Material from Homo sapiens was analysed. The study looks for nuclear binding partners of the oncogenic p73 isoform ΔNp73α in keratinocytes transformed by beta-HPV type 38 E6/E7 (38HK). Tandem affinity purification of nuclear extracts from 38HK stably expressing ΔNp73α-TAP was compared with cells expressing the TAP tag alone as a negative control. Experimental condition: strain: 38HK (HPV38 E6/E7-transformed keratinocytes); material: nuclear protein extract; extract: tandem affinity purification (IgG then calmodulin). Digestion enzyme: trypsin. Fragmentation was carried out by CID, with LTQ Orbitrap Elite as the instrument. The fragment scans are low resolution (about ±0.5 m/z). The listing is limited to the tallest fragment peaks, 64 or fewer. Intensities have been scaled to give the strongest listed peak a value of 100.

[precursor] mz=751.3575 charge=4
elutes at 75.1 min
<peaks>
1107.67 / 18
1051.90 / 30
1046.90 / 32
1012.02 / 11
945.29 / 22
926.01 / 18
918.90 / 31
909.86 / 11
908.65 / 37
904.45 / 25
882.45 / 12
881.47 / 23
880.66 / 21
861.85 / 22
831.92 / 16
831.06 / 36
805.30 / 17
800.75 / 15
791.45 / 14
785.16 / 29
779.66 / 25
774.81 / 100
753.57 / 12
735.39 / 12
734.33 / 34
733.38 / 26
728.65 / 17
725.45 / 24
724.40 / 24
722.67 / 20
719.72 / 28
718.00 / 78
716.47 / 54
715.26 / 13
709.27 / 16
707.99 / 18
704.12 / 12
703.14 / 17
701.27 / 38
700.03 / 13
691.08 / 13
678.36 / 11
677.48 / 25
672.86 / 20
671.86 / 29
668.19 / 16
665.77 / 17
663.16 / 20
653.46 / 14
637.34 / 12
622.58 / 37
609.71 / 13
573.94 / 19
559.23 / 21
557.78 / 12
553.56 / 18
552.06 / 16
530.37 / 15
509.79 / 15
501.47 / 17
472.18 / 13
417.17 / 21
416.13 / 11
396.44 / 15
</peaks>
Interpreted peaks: 501.47 is b8++, 557.78 is b9++, 622.58 is b10++, 653.46 is y12++, 671.86 is b11++, 718.00 is y13++, 725.45 is b6-H2O, 728.65 is b12++, 774.81 is y14++, 785.16 is b13++, 791.45 is y6, 831.06 is y15++, 880.66 is y16++
Match: TRDIQEEELEVLLEEEAAGGDEDREK (probable, 90%)
Mods: none
Chemical formula: C123H200N34O53
Bonds covered: 8 of 25